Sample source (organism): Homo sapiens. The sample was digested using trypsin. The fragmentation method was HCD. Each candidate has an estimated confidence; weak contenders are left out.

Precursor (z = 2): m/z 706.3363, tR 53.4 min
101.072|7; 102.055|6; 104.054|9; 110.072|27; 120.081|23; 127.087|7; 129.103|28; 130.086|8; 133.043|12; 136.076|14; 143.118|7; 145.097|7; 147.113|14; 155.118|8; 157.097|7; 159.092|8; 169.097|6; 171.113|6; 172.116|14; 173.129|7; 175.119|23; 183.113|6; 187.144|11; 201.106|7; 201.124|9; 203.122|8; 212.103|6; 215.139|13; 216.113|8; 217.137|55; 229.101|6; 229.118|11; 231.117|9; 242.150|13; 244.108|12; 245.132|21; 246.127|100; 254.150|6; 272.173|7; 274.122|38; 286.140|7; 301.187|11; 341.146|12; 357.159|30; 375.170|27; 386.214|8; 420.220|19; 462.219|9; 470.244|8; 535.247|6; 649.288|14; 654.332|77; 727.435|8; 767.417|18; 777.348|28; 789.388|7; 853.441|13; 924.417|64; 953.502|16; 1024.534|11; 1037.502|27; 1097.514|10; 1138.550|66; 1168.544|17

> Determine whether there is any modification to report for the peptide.
Yes, it carries carbamidomethylation on C1.

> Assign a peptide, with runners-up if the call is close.
* C[+57.0215]ITLFQNDTGSR - almost certain, 99%

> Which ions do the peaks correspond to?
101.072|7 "Imm-Q"; 102.055|6 "n/a"; 104.054|9 "n/a"; 110.072|27 "n/a"; 120.081|23 "Imm-F"; 127.087|7 "n/a"; 129.103|28 "n/a"; 130.086|8 "n/a"; 133.043|12 "a1"; 136.076|14 "n/a"; 143.118|7 "n/a"; 145.097|7 "n/a"; 147.113|14 "n/a"; 155.118|8 "n/a"; 157.097|7 "n/a"; 159.092|8 "n/a"; 169.097|6 "n/a"; 171.113|6 "n/a"; 172.116|14 "n/a"; 173.129|7 "n/a"; 175.119|23 "y1"; 183.113|6 "n/a"; 187.144|11 "int(IT-28)"; 201.106|7 "n/a"; 201.124|9 "n/a"; 203.122|8 "n/a"; 212.103|6 "n/a"; 215.139|13 "int(IT)"; 216.113|8 "n/a"; 217.137|55 "n/a"; 229.101|6 "n/a"; 229.118|11 "n/a"; 231.117|9 "n/a"; 242.150|13 "n/a"; 244.108|12 "n/a"; 245.132|21 "n/a"; 246.127|100 "a2"; 254.150|6 "n/a"; 272.173|7 "n/a"; 274.122|38 "b2"; 286.140|7 "n/a"; 301.187|11 "n/a"; 341.146|12 "n/a"; 357.159|30 "b3-18"; 375.170|27 "b3"; 386.214|8 "n/a"; 420.220|19 "y4"; 462.219|9 "n/a"; 470.244|8 "b4-18"; 535.247|6 "y5"; 649.288|14 "y6"; 654.332|77 "n/a"; 727.435|8 "n/a"; 767.417|18 "n/a"; 777.348|28 "y7"; 789.388|7 "n/a"; 853.441|13 "n/a"; 924.417|64 "y8"; 953.502|16 "n/a"; 1024.534|11 "n/a"; 1037.502|27 "y9"; 1097.514|10 "n/a"; 1138.550|66 "y10"; 1168.544|17 "n/a"

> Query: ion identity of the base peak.
Peak m/z 246.127 -> a2: the first 2 residues (CI), charge 1+, minus CO.

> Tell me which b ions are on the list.
b2 and b3.